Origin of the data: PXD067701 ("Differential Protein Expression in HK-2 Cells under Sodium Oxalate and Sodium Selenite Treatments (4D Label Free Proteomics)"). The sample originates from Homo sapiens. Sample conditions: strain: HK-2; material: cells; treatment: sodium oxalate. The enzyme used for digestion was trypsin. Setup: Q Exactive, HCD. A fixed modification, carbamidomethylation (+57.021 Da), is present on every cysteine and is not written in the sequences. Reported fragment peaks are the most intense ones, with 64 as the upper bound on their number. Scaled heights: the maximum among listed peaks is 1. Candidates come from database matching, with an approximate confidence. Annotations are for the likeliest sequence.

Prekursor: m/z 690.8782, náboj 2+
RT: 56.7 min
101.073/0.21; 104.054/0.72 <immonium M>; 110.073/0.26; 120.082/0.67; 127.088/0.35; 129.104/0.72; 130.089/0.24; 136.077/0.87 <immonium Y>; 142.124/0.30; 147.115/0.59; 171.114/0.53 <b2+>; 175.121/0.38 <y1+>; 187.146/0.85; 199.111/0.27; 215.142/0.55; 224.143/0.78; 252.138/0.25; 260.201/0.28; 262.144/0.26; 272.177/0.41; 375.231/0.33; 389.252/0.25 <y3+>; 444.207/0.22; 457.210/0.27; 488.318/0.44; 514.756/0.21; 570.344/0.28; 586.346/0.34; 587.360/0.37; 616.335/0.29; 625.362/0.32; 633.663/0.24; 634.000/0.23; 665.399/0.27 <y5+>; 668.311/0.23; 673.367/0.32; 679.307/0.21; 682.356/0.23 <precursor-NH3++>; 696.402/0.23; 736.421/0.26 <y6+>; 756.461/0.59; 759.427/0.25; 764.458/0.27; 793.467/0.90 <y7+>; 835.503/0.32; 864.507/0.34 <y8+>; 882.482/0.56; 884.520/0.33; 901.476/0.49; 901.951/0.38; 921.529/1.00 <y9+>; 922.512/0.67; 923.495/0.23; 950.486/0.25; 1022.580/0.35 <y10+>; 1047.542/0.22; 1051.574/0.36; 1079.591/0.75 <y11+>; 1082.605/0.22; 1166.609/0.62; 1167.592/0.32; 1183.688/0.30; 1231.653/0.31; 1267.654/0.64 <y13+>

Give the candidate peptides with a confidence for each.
{"IGMGTGAGAYILTR": "99%"}

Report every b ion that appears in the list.
b2.